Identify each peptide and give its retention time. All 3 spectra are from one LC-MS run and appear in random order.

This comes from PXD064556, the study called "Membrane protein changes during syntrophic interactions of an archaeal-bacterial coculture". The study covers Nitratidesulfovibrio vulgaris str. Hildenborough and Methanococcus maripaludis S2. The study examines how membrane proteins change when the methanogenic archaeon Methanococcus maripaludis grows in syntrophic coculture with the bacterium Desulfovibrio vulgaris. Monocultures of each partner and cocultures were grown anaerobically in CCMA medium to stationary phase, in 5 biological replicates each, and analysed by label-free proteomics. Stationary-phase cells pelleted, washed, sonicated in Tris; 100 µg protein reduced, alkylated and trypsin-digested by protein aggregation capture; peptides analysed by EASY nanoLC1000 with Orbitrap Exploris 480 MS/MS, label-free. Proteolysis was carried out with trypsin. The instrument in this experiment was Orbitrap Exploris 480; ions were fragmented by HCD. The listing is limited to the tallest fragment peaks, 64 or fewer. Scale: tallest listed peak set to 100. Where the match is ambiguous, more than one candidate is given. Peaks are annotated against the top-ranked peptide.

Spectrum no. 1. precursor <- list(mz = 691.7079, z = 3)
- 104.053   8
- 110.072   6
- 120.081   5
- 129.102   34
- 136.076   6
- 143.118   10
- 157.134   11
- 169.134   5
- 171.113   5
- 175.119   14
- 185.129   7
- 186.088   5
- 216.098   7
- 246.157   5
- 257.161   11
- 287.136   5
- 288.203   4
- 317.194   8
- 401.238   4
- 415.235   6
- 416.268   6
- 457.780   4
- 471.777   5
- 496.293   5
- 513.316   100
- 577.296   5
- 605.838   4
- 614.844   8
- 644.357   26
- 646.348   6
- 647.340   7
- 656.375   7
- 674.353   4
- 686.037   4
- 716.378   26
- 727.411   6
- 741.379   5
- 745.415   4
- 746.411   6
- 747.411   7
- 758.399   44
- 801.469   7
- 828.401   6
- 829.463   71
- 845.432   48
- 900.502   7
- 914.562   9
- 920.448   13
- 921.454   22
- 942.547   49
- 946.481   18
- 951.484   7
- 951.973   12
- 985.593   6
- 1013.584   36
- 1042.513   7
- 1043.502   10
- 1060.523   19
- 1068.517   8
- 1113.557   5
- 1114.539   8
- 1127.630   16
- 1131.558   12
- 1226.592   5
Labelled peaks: y1 = 175.119; y2 = 246.157; y3 = 317.194; y5 = 513.316; y5++ = 257.161; y6 = 644.357; y7 = 758.399; y8 = 845.432; y9 = 946.481; y10 = 1060.523; y11 = 1131.558; b6 = 716.378; b7 = 829.463; b7++ = 415.235; b8 = 942.547; b8++ = 471.777; b9 = 1013.584; b10 = 1127.630; b11++ = 614.844; y5-NH3 = 496.293; y7-NH3 = 741.379; y8-NH3 = 828.401; y10-H2O = 1042.513; y10-NH3 = 1043.502; y11-H2O = 1113.557; y11-NH3 = 1114.539; b11-H2O++ = 605.838; a7 = 801.469; a9 = 985.593; int(VA-CO) = 143.118; int(IA-CO) = 157.134; int(VA) = 171.113; int(IA) = 185.129; int(AN) = 186.088; int(NT) = 216.098; int(ANT) = 287.136; imm. M = 104.053
Sequence: LMDRTVLIANTSNMPVAAR
Probability correct: 99%
Competing matches: none in contention
Retention time: 26.9 min

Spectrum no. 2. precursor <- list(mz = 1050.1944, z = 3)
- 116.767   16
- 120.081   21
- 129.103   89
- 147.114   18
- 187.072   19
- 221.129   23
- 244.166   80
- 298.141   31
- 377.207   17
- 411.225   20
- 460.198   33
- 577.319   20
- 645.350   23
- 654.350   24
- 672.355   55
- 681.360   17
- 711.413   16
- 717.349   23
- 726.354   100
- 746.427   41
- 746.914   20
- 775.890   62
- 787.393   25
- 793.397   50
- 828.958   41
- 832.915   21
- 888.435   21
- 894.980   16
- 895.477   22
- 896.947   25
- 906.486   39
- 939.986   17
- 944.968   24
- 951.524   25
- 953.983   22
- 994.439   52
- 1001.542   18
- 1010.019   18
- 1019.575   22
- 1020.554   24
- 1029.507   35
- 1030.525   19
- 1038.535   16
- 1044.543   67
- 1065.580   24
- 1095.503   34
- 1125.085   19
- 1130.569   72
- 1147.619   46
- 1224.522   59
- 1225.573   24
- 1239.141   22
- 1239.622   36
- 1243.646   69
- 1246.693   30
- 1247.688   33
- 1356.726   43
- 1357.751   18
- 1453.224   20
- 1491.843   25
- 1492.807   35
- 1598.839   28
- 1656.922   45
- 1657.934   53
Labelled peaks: y1 = 147.114; y2 = 244.166; y6 = 672.355; y7 = 787.393; y9 = 1029.507; y10 = 1130.569; y11 = 1243.646; y12 = 1356.726; y14 = 1598.839; b4 = 460.198; b10 = 994.439; b11 = 1095.503; b12 = 1224.522; b14++ = 726.354; b15++ = 775.890; b16++ = 832.915; b17++ = 896.947; b19++ = 1010.019; b21++ = 1125.085; b23++ = 1239.141; b27++ = 1453.224; y1-H2O = 129.103; y6-H2O = 654.350; y21-NH3++ = 1147.619; b14-H2O++ = 717.349; b17-NH3++ = 888.435; b18-NH3++ = 944.968; precursor-NH3+++ = 1044.543; imm. F = 120.081
Sequence: RGMDFGSSGVTEKVVNQLLTELDGLEEPK
Probability correct: 90%
Competing matches: none in contention
Retention time: 52.0 min

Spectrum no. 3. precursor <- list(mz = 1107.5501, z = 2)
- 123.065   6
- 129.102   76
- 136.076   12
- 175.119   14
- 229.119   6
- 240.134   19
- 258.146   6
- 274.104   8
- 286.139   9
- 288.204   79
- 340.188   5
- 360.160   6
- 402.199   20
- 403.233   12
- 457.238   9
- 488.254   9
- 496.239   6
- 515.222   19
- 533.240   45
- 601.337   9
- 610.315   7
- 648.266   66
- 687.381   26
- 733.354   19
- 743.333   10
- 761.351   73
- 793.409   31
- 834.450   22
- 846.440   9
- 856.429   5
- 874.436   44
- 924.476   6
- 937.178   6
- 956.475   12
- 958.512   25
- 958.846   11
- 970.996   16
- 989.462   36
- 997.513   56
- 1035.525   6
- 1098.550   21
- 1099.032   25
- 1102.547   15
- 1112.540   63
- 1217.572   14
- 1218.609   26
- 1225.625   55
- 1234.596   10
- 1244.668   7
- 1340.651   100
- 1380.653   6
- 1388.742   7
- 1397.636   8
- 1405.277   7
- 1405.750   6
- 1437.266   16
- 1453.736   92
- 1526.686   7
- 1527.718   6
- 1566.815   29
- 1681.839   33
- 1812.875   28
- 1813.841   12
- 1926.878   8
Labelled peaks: y1 = 175.119; y2 = 288.204; y3 = 403.233; y6 = 687.381; y7 = 834.450; y8 = 997.513; y9 = 1112.540; y10 = 1225.625; y11 = 1340.651; y12 = 1453.736; y13 = 1566.815; y14 = 1681.839; y15 = 1812.875; y16++ = 970.996; y17++ = 1035.525; b3 = 274.104; b4 = 402.199; b5 = 533.240; b6 = 648.266; b7 = 761.351; b8 = 874.436; b9 = 989.462; b10 = 1102.547; b11 = 1217.572; b13 = 1527.718; b17 = 1926.878; b8-H2O = 856.429; a7 = 733.354; a8 = 846.440; precursor-NH3++ = 1099.032; int(DI) = 229.119; int(EK-H2O) = 240.134; int(EK) = 258.146; int(MDI) = 360.160; int(KMDI) = 488.254; imm. Y = 136.076
Sequence: SGEKMDIIDIDYFGNIDLR
Probability correct: 99%
Competing matches: none in contention
Retention time: 41.6 min